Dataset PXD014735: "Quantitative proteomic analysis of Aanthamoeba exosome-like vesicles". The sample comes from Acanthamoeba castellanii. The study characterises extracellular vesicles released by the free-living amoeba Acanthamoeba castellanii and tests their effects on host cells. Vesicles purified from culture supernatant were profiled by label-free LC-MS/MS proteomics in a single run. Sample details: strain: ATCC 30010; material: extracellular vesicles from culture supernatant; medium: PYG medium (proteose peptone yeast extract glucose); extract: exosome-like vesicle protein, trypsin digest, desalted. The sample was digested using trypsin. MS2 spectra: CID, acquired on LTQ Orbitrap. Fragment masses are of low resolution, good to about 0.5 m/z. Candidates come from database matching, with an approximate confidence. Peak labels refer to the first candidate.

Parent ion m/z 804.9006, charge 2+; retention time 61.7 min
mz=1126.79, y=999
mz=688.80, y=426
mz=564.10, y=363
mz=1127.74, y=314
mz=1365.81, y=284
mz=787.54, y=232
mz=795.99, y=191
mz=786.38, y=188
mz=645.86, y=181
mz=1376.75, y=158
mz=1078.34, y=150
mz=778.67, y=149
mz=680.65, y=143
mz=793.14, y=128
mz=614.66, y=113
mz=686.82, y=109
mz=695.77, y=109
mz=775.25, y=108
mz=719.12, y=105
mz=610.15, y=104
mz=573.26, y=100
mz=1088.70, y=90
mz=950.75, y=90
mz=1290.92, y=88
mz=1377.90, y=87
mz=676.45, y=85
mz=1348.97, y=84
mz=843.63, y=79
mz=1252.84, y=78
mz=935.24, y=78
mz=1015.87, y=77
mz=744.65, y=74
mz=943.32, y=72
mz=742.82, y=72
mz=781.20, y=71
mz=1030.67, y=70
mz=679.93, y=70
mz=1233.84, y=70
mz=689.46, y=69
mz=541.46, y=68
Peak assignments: nothing assigned
Rank 1: none found
Observed mass: 1607.787 Da